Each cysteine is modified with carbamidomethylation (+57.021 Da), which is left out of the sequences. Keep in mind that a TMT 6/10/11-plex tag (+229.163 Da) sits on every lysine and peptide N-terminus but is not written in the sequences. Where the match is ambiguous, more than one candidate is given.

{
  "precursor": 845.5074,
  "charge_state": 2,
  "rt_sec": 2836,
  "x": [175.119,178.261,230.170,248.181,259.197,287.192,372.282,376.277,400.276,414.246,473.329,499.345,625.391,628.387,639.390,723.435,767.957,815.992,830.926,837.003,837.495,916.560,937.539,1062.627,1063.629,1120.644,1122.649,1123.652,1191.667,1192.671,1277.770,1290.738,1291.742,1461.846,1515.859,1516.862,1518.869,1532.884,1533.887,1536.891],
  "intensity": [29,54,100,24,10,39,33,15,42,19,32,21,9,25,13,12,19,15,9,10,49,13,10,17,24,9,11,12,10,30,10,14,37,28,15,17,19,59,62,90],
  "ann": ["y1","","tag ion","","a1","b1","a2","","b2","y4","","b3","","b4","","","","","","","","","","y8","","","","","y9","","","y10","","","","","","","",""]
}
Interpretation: GIVEFSGKPAAR (very high)
Modifications: only the fixed ones
Formula: C71[13C]8H130N18[15N]2O20
Monoisotopic mass: 1688.9979 Da
Bond coverage: 6 of 11
Neutral mass: 1689.000 Da

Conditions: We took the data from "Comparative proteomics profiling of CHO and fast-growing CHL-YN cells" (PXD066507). The origin of the sample is Cricetulus griseus. Sample conditions: tmt channels: CHO-K1-IgG cells, CHL-YN-IgG cells, lung tissue (triplicates); fraction: 24. Proteolysis: trypsin. Run on Orbitrap Fusion Lumos, fragmented with HCD.